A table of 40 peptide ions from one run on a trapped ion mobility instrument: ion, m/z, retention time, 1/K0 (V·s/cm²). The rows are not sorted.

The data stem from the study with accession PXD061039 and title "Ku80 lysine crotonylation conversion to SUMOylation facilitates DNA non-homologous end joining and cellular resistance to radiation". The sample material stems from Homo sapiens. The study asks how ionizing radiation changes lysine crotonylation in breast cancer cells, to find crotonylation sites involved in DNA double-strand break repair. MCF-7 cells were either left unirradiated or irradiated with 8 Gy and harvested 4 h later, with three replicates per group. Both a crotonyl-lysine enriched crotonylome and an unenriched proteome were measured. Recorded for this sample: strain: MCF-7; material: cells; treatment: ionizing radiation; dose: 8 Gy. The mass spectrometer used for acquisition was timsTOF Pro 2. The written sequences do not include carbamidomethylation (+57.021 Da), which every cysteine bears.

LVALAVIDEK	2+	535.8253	42.3	0.901
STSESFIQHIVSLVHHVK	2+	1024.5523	59.9	1.232
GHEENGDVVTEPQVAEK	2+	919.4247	10.9	1.099
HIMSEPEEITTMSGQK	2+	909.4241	24.9	1.120
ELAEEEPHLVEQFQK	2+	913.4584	35.1	1.121
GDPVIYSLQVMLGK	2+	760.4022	77.9	1.072
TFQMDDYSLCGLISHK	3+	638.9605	57.1	0.905
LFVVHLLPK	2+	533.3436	43.8	0.941
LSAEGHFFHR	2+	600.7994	9.7	0.955
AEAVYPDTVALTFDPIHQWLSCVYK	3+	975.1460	84.4	1.035
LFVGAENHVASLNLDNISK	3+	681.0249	48.5	0.875
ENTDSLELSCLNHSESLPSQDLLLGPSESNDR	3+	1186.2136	63.3	1.089
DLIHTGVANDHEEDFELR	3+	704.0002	38.8	0.932
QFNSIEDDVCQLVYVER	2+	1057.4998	70.6	1.217
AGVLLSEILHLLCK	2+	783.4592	83.5	1.118
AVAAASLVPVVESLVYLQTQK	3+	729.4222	85.3	1.037
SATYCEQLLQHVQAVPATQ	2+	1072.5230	50.3	1.204
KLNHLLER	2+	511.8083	5.1	0.874
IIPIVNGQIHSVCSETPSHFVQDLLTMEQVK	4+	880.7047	78.8	1.095
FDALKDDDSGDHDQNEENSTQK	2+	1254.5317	7.4	1.208
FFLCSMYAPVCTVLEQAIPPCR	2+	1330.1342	84.6	1.334
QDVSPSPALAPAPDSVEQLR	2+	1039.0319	44.3	1.188
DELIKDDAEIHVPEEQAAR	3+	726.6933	32.7	0.917
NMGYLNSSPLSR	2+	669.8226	31.4	0.968
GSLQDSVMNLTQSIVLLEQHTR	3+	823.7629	81.9	1.065
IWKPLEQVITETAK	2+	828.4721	51.6	1.133
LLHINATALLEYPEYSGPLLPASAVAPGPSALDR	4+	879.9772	80.5	1.138
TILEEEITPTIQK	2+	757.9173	42.3	1.067
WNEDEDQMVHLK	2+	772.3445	25.1	1.074
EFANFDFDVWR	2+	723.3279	73.3	0.997
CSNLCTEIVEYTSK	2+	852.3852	42.9	1.083
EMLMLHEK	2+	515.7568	13.9	0.875
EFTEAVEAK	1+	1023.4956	11.8	1.147
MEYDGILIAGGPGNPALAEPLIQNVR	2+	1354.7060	78.2	1.355
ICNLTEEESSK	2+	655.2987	8.8	0.949
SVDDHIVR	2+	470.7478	6.1	0.832
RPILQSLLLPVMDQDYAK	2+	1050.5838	74.6	1.257
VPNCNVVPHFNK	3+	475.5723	18.3	0.808
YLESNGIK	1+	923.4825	8.3	1.136
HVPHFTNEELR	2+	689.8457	10.0	1.006